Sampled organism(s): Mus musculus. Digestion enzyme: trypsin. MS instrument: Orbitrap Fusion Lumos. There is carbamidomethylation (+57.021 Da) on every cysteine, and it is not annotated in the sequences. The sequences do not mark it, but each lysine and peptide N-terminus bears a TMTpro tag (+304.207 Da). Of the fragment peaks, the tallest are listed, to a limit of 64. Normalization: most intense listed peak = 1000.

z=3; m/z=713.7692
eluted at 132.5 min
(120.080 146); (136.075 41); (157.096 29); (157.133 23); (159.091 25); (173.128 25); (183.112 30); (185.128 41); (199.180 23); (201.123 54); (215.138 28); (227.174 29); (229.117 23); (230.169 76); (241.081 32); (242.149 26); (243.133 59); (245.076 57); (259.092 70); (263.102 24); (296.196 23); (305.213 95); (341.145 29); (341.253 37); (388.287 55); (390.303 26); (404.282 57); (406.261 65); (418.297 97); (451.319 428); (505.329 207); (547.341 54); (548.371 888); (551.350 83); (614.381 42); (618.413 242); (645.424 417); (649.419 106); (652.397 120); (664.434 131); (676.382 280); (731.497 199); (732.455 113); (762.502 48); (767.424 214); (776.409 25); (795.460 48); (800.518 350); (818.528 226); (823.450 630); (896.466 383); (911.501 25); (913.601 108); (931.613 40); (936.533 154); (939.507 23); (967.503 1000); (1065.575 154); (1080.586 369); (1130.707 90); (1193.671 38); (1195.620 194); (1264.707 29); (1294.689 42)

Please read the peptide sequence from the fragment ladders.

From precursor m/z 713.7692 and charge 3+, the neutral mass comes to 2138.286 Da.

y-ion series, C-terminus onward, starting at 19.018 (water plus a proton):
y1 451.319: +432.301 = K(+304.21)
y2 548.371: +97.052 = P
y3 649.419: +101.048 = T
y4 762.502: +113.083 = L/I
Last y ion to MH+: 1376.79 = a gap of unknown composition

Beginning at a proton (1.007), read the b ions from the N-terminus:
b1 406.261: +405.254 = T with the terminal +304.21
b2 505.329: +99.068 = V
b3 652.397: +147.068 = F
b4 767.424: +115.027 = D
b5 896.466: +129.042 = E
b6 967.503: +71.037 = A
b7 1080.586: +113.083 = L/I
b8 1193.671: +113.085 = L/I
b9 1264.707: +71.036 = A

Joining the ladders at b 1264.707 and y 762.502: 113.09 = L/I

So the match is TVFDEAIIAILTPK, and its mass works out to 2138.285 Da. Telling L from I takes more than these masses.

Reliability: 99%
Peak annotations: 120.080 -> immonium F | 157.133 -> internal AI-CO | 185.128 -> internal AI | 199.180 -> internal II-CO | 215.138 -> internal LT | 227.174 -> internal II | 245.076 -> internal DE | 263.102 -> internal FD | 305.213 -> cleaved tag | 406.261 -> b1 | 451.319 -> y1 | 505.329 -> b2 | 548.371 -> y2 | 649.419 -> y3 | 652.397 -> b3 | 762.502 -> y4 | 767.424 -> b4 | 896.466 -> b5 | 939.507 -> a6 | 967.503 -> b6 | 1080.586 -> b7 | 1193.671 -> b8 | 1264.707 -> b9